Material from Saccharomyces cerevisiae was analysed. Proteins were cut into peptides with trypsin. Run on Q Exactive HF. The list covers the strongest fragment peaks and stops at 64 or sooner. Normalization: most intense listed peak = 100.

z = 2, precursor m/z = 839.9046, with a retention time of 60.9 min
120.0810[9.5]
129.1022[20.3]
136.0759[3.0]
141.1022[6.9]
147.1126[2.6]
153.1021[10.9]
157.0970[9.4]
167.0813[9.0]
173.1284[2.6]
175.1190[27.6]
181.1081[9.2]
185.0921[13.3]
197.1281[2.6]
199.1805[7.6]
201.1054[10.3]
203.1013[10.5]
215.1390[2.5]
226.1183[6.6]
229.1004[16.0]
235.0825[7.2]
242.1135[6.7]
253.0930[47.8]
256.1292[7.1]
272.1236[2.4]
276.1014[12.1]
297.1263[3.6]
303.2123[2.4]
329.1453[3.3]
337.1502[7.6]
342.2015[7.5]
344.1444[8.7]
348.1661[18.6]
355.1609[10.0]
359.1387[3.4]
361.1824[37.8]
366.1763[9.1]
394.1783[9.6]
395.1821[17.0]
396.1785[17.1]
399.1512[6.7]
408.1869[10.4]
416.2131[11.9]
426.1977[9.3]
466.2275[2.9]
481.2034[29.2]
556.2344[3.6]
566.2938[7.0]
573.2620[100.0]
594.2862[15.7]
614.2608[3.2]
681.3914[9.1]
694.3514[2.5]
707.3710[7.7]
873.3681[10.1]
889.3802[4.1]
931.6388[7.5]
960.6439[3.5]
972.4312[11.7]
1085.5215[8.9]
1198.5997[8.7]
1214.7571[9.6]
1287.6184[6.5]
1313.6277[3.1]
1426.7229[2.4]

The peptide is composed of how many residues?
Number of residues: 15.

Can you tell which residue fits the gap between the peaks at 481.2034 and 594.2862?
With a residue mass of 113.0841, leucine or isoleucine (L/I) matches the gap of 113.0828.

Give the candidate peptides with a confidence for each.
HDIDLLVANDPDADR (99%)

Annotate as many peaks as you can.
{"175.1190": "y1", "235.0825": "b2-H2O", "253.0930": "b2", "342.2015": "internal-IDL", "344.1444": "internal-DID", "348.1661": "b3-H2O", "361.1824": "y3", "366.1763": "b3", "399.1512": "internal-DPDA", "481.2034": "b4", "556.2344": "y5-NH3", "566.2938": "a5", "573.2620": "y5", "594.2862": "b5", "707.3710": "b6", "873.3681": "y8", "972.4312": "y9", "1085.5215": "y10", "1198.5997": "y11", "1313.6277": "y12", "1426.7229": "y13"}

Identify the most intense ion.
The signal at m/z 573.2620 corresponds to y5, namely the last 5 residues (PDADR), charge 1+.

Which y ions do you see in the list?
y1, y3, y5, y8, y9, y10, y11, y12 and y13.

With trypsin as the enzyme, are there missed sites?
Missed cleavages: none.

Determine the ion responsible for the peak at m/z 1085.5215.
m/z 1085.5215 = y10; the last 10 residues (LVANDPDADR), charge 1+.